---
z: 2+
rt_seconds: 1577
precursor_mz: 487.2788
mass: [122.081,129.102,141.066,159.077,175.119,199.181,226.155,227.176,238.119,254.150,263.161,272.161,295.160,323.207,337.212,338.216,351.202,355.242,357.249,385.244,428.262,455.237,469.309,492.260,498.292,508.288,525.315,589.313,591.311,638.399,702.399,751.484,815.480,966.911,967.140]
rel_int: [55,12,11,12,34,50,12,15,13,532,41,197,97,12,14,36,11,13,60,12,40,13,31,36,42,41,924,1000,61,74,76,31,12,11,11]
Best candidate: ASLIPGM[Oxidation]LR (confidence 99%)
PTMs: oxidation on M7 | Elemental formula: C42H76N12O12S | Explained intensity: 90% | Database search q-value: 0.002 | From protein: phenylalanine--tRNA ligase (SS50377_12278, V6LSD9) | Position in protein: 442-450 | Protein's organism: Spironucleus salmonicida
Peak identities: 141.066 is b2-H2O, 159.077 is b2, 175.119 is y1, 199.181 is internal LI-CO, 227.176 is internal LI, 238.119 is y4-NH3²⁺, 254.150 is b3-H2O, 263.161 is y5-CH4SO²⁺, 272.161 is b3, 295.160 is y5²⁺, 357.249 is a4, 385.244 is b4, 428.262 is y4-CH4SO, 492.260 is y4, 525.315 is y5-CH4SO, 589.313 is y5, 638.399 is y6-CH4SO, 702.399 is y6, 751.484 is y7-CH4SO, 815.480 is y7

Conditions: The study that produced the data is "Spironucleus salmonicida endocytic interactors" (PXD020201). The sample was sourced from Spironucleus salmonicida. Experimental condition: extract: native anti-HA co-immunoprecipitation eluate. Proteolysis: trypsin. The instrument was Orbitrap Fusion Lumos.